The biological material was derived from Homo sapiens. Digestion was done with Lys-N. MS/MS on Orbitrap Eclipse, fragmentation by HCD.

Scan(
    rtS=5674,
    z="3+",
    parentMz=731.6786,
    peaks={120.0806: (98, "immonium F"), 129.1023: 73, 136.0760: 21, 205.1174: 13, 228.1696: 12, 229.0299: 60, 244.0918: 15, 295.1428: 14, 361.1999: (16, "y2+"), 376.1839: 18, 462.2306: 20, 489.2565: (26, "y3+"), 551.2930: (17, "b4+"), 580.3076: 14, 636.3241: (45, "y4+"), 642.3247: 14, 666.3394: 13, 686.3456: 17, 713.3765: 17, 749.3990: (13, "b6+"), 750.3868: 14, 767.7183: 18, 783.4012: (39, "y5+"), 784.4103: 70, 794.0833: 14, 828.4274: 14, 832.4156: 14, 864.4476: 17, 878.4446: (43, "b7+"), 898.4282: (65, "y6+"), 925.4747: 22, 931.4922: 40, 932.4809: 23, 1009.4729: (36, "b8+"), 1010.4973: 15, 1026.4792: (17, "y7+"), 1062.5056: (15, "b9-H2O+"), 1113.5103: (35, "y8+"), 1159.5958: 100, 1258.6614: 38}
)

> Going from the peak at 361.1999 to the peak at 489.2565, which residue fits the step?
Taking the difference yields 128.0566, in agreement with glutamine (Q), residue mass 128.0586.

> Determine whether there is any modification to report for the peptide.
No, none.

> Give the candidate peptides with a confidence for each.
1. KFFQPTEMASQDFFQRW (99%)